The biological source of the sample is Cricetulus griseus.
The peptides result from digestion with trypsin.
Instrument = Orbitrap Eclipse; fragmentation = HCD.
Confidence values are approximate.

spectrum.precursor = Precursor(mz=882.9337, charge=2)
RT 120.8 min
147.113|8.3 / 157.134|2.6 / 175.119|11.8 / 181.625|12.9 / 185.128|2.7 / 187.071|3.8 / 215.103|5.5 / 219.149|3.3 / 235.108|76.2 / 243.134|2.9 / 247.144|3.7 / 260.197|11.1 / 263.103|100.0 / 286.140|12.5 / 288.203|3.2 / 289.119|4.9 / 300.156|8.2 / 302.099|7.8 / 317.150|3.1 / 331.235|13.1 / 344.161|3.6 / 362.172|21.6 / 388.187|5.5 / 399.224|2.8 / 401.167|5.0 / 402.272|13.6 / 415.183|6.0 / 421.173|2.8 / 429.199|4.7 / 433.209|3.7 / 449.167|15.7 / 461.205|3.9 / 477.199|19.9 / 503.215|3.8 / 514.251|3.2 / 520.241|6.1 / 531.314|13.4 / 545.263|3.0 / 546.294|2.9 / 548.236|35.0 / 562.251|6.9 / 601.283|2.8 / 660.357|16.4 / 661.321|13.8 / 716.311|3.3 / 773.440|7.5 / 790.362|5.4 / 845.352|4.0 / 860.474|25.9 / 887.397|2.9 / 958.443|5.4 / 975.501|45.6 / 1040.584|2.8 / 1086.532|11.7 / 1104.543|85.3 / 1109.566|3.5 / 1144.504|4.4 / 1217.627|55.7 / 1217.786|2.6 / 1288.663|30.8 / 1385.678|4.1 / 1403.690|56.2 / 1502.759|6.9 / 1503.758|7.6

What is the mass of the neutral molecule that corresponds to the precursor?
1763.853 Da, found by subtracting 1.00728 from the m/z and multiplying the difference by 2.

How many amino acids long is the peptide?
16 residues.

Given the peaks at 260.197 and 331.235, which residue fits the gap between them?
A difference of 71.038 is observed; it matches alanine (A), residue mass 71.037.

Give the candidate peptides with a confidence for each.
DFVDALEDSLEEAALK
Estimated probability: 99%

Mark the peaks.
147.113: y1, 157.134: int. AL-CO, 185.128: int. AL, 187.071: int. DA, 215.103: int. VD, 219.149: int. FV-CO, 235.108: a2, 243.134: int. LE, 247.144: int. FV, 260.197: y2, 263.103: b2, 286.140: int. VDA, 300.156: int. DAL, 331.235: y3, 344.161: b3-H2O, 362.172: b3, 399.224: int. VDAL, 401.167: int. EEAA, 402.272: y4, 429.199: int. DALE, 433.209: int. FVDA, 477.199: b4, 520.241: a5, 531.314: y5, 548.236: b5, 660.357: y6, 661.321: b6, 773.440: y7, 790.362: b7, 860.474: y8, 975.501: y9, 1086.532: y10-H2O, 1104.543: y10, 1217.627: y11, 1288.663: y12, 1385.678: y13-H2O, 1403.690: y13, 1502.759: y14, 1503.758: y14 iso1

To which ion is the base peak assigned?
For m/z 263.103, the assignment is b2: the first 2 residues (DF), charge 1+.

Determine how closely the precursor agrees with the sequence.
theoretical_mz=882.9305; error=+3.6 ppm.